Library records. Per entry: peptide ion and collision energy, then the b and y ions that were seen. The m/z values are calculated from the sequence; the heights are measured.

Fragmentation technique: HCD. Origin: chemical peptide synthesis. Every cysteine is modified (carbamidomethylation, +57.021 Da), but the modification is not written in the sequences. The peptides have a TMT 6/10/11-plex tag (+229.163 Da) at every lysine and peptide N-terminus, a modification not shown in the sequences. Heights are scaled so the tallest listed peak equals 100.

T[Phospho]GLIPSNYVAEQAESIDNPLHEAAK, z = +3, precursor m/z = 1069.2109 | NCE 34
- 376.276 | 49 <y1>
- 392.729 | 30 <y5^2+>
- 411.184 | 23 <b1>
- 447.313 | 28 <y2>
- 497.798 | 22 <y7^2+>
- 518.350 | 44 <y3>
- 554.819 | 25 <y8^2+>
- 581.290 | 28 <b3>
- 612.333 | 8 <y9^2+>
- 647.393 | 59 <y4>
- 668.875 | 6 <y10^2+>
- 694.374 | 100 <b4>
- 712.391 | 11 <y11^2+>
- 776.912 | 4 <y12^2+>
- 784.451 | 45 <y5>
- 812.431 | 4 <y13^2+>
- 897.536 | 8 <y6>
- 940.981 | 4 <y15^2+>
- 976.500 | 18 <y16^2+>
- 992.502 | 21 <b7>
- 994.588 | 33 <y7>
- 1108.631 | 18 <y8>
- 1223.658 | 14 <y9>
- 1254.633 | 9 <b9>
- 1256.630 | 10 <y21^2+>
- 1325.670 | 5 <b10>
- 1336.742 | 7 <y10>
- 1423.774 | 8 <y11>
- 1552.817 | 5 <y12>
- 1623.854 | 6 <y13>

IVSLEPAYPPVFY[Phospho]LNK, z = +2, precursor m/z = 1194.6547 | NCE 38
- 343.254 | 77 <b1>
- 376.276 | 30 <y1>
- 442.323 | 56 <b2>
- 490.319 | 28 <y2>
- 529.355 | 73 <b3>
- 603.403 | 19 <y3>
- 642.439 | 46 <b4>
- 643.841 | 16 <y8^2+>
- 771.481 | 100 <b5>
- 846.432 | 11 <y4>
- 868.534 | 12 <b6>
- 939.571 | 25 <b7>
- 993.501 | 14 <y5>
- 1092.569 | 5 <y6>
- 1102.635 | 19 <b8>
- 1189.622 | 13 <y7>
- 1286.675 | 47 <y8>
- 1449.738 | 4 <y9>
- 1520.775 | 3 <y10>
- 1617.828 | 10 <y11>

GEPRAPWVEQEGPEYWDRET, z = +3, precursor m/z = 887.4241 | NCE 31
- 120.066 | 2 <y1>
- 249.108 | 2 <y2>
- 287.192 | 4 <b1>
- 335.198 | 29 <b4^2+>
- 370.716 | 18 <b5^2+>
- 405.209 | 80 <y3>
- 416.234 | 100 <b2>
- 419.243 | 17 <b6^2+>
- 512.282 | 34 <b7^2+>
- 513.287 | 4 <b3>
- 520.236 | 13 <y4>
- 548.241 | 10 <y8^2+>
- 561.817 | 35 <b8^2+>
- 576.751 | 3 <y9^2+>
- 626.338 | 72 <b9^2+>
- 641.273 | 2 <y10^2+>
- 669.388 | 3 <b4>
- 690.367 | 43 <b10^2+>
- 705.302 | 2 <y11^2+>
- 706.315 | 19 <y5>
- 740.425 | 10 <b5>
- 754.888 | 84 <b11^2+>
- 783.399 | 41 <b12^2+>
- 831.925 | 3 <b13^2+>
- 837.478 | 2 <b6>
- 869.379 | 30 <y6>
- 896.447 | 57 <b14^2+>
- 960.924 | 4 <y15^2+>
- 977.978 | 19 <b15^2+>
- 998.421 | 4 <y7>
- 1023.557 | 8 <b7>
- 1071.018 | 4 <b16^2+>
- 1095.474 | 18 <y8>
- 1122.626 | 5 <b8>
- 1123.019 | 59 <y18^2+>
- 1128.532 | 32 <b17^2+>
- 1152.496 | 46 <y9>
- 1281.538 | 13 <y10>
- 1379.727 | 2 <b10>
- 1409.597 | 9 <y11>
- 1508.770 | 2 <b11>
- 1538.639 | 7 <y12>
- 1637.708 | 3 <y13>

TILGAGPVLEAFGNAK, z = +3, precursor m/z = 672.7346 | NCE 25
- 376.276 | 42 <y1>
- 383.226 | 8 <y5^2+>
- 418.745 | 8 <y6^2+>
- 447.313 | 23 <y2>
- 483.266 | 4 <y7^2+>
- 557.386 | 8 <b3>
- 561.356 | 38 <y3>
- 618.377 | 100 <y4>
- 666.380 | 4 <y11^2+>
- 685.445 | 27 <b5>
- 742.466 | 38 <b6>
- 765.446 | 58 <y5>
- 836.483 | 31 <y6>
- 938.587 | 65 <b8>
- 965.525 | 15 <y7>
- 1051.671 | 12 <b9>
- 1078.609 | 4 <y8>
- 1180.714 | 12 <b10>
- 1251.751 | 15 <b11>

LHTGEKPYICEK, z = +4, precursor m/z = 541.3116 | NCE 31
- 240.660 | 6 <b2^2+>
- 291.184 | 7 <b3^2+>
- 319.695 | 4 <b4^2+>
- 333.178 | 15 <y3^2+>
- 343.254 | 8 <b1>
- 375.566 | 45 <b6^3+>
- 376.276 | 42 <y1>
- 384.216 | 14 <b5^2+>
- 389.720 | 3 <y4^2+>
- 407.917 | 23 <b7^3+>
- 462.271 | 61 <b8^3+>
- 480.313 | 15 <b2>
- 499.966 | 22 <b9^3+>
- 505.318 | 46 <y2>
- 519.778 | 17 <y6^2+>
- 553.309 | 5 <b10^3+>
- 562.845 | 74 <b6^2+>
- 596.324 | 3 <b11^3+>
- 638.382 | 4 <b4>
- 665.349 | 100 <y3>
- 692.903 | 33 <b8^2+>
- 698.407 | 7 <y7^2+>
- 749.445 | 19 <b9^2+>
- 762.928 | 4 <y8^2+>
- 767.425 | 4 <b5>
- 778.433 | 24 <y4>
- 791.439 | 13 <y9^2+>
- 829.460 | 2 <b10^2+>
- 841.963 | 4 <y10^2+>
- 941.496 | 7 <y5>
- 1038.549 | 13 <y6>

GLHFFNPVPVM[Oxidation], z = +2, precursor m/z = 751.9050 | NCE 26
- 166.053 | 11 <y1>
- 265.122 | 4 <y2>
- 362.174 | 100 <y3>
- 473.261 | 20 <b6^2+>
- 521.787 | 22 <b7^2+>
- 537.335 | 3 <b3>
- 558.296 | 6 <y5>
- 571.321 | 24 <b8^2+>
- 619.848 | 3 <b9^2+>
- 669.382 | 5 <b10^2+>
- 672.339 | 1 <y6>
- 684.403 | 4 <b4>
- 831.471 | 6 <b5>
- 945.514 | 18 <b6>
- 1042.567 | 5 <b7>
- 1141.636 | 78 <b8>

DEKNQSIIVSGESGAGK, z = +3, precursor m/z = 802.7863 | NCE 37
- 345.197 | 10 <b1>
- 376.276 | 19 <y1>
- 433.297 | 23 <y2>
- 473.274 | 3 <b4^2+>
- 504.334 | 11 <y3>
- 537.303 | 23 <b5^2+>
- 561.356 | 22 <y4>
- 567.322 | 7 <y10^2+>
- 580.819 | 85 <b6^2+>
- 623.864 | 28 <y11^2+>
- 637.361 | 100 <b7^2+>
- 648.388 | 31 <y5>
- 693.903 | 74 <b8^2+>
- 743.438 | 28 <b9^2+>
- 777.430 | 8 <y6>
- 786.953 | 10 <b10^2+>
- 815.464 | 3 <b11^2+>
- 834.452 | 26 <y7>
- 879.986 | 5 <b12^2+>
- 921.484 | 46 <y8>
- 923.502 | 7 <b13^2+>
- 1020.552 | 26 <y9>
- 1133.636 | 10 <y10>
- 1160.631 | 4 <b6>

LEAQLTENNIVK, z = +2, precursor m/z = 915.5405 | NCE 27
- 343.254 | 36 <b1>
- 376.276 | 100 <y1>
- 472.297 | 47 <b2>
- 475.344 | 47 <y2>
- 543.334 | 27 <b3>
- 588.428 | 12 <y3>
- 671.393 | 35 <b4>
- 702.471 | 11 <y4>
- 744.417 | 2 <y11^2+>
- 784.477 | 38 <b5>
- 816.514 | 22 <y5>
- 885.524 | 16 <b6>
- 945.557 | 15 <y6>
- 1014.567 | 15 <b7>
- 1046.604 | 25 <y7>
- 1128.610 | 5 <b8>
- 1159.688 | 16 <y8>
- 1242.653 | 8 <b9>
- 1287.747 | 8 <y9>
- 1355.737 | 14 <b10>
- 1358.784 | 12 <y10>
- 1454.805 | 17 <b11>
- 1487.827 | 11 <y11>

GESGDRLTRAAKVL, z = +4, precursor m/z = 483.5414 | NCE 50
- 132.102 | 15 <y1>
- 231.170 | 32 <y2>
- 287.192 | 66 <b1>
- 365.755 | 2 <y5^2+>
- 401.221 | 8 <b9^3+>
- 416.234 | 100 <b2>
- 419.617 | 5 <y9^3+>
- 443.805 | 5 <y6^2+>
- 472.754 | 6 <b7^2+>
- 494.329 | 25 <y7^2+>
- 503.266 | 35 <b3>
- 505.977 | 5 <y12^3+>
- 523.277 | 12 <b8^2+>
- 550.871 | 15 <y8^2+>
- 560.288 | 25 <b4>
- 588.428 | 13 <y3>
- 659.465 | 10 <y4>
- 672.365 | 34 <b11^2+>
- 675.315 | 47 <b5>
- 730.502 | 10 <y5>
- 1343.723 | 5 <b11>

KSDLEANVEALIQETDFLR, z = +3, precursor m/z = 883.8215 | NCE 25
- 175.119 | 11 <y1>
- 288.203 | 2 <y2>
- 395.247 | 34 <b3^2+>
- 435.271 | 14 <y3>
- 451.789 | 4 <b4^2+>
- 511.269 | 4 <y8^2+>
- 516.310 | 18 <b5^2+>
- 550.298 | 7 <y4>
- 551.829 | 14 <b6^2+>
- 603.330 | 2 <y10^2+>
- 608.851 | 38 <b7^2+>
- 651.346 | 12 <y5>
- 658.385 | 84 <b8^2+>
- 667.851 | 4 <y11^2+>
- 717.385 | 2 <y12^2+>
- 722.906 | 70 <b9^2+>
- 758.425 | 89 <b10^2+>
- 780.389 | 21 <y6>
- 789.487 | 2 <b3>
- 814.967 | 100 <b11^2+>
- 871.509 | 61 <b12^2+>
- 908.447 | 55 <y7>
- 935.538 | 23 <b13^2+>
- 1000.059 | 12 <b14^2+>
- 1021.531 | 48 <y8>
- 1031.614 | 4 <b5>
- 1050.583 | 11 <b15^2+>
- 1102.651 | 4 <b6>
- 1108.097 | 16 <b16^2+>
- 1134.615 | 25 <y9>
- 1181.631 | 4 <b17^2+>
- 1205.652 | 32 <y10>
- 1216.694 | 4 <b7>
- 1238.173 | 11 <b18^2+>
- 1315.762 | 4 <b8>
- 1334.695 | 39 <y11>
- 1433.763 | 5 <y12>
- 1515.842 | 4 <b10>
- 1547.806 | 4 <y13>
- 1618.844 | 4 <y14>
- 1860.970 | 4 <y16>